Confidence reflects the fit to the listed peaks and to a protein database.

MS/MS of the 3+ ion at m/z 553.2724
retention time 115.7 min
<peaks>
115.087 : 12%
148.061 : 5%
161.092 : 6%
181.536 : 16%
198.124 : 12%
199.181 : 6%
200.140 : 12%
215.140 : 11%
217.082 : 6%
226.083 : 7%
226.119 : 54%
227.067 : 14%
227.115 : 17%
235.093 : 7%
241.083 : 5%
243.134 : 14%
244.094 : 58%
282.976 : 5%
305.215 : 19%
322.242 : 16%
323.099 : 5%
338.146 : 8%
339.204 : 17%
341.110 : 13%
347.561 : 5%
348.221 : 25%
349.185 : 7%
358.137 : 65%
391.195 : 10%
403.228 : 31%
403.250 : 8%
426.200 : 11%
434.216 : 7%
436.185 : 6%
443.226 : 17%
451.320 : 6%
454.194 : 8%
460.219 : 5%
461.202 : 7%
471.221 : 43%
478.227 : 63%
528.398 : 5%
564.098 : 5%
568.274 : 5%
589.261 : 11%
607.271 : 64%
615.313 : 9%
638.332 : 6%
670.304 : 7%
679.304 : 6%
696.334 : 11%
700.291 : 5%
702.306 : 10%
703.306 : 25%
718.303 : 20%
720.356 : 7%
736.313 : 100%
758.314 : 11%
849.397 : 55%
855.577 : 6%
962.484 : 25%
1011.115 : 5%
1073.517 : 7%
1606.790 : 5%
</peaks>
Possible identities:
1) DQNLPQILEESRSE [near certain, 99%]
Monoisotopic mass: 1656.7955 Da | Error: -0.1 ppm | Protein's organism: Mus musculus | Observed mass: 1656.795 Da | Order not fixed by the main ion series: D1-Q2
Peak labels: 148.061 -> y1, 198.124 -> int(PQ-CO), 215.140 -> int(LE-CO), 217.082 -> y2-H2O, 226.083 -> b2-H2O, 226.119 -> int(PQ), 227.067 -> b2-NH3, 235.093 -> y2, 243.134 -> int(LE), 244.094 -> b2, 339.204 -> int(LPQ), 341.110 -> b3-NH3, 358.137 -> b3, 391.195 -> y3, 443.226 -> a4, 454.194 -> b4-NH3, 460.219 -> y4-H2O, 461.202 -> y4-NH3, 471.221 -> b4, 478.227 -> y4, 568.274 -> b5, 589.261 -> y5-H2O, 607.271 -> y5, 679.304 -> b6-NH3, 696.334 -> b6, 718.303 -> y6-H2O, 736.313 -> y6, 849.397 -> y7, 962.484 -> y8, 1073.517 -> y9-NH3

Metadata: Sample from Mus musculus. The sample was digested using trypsin. For these measurements the instrument was Orbitrap Fusion.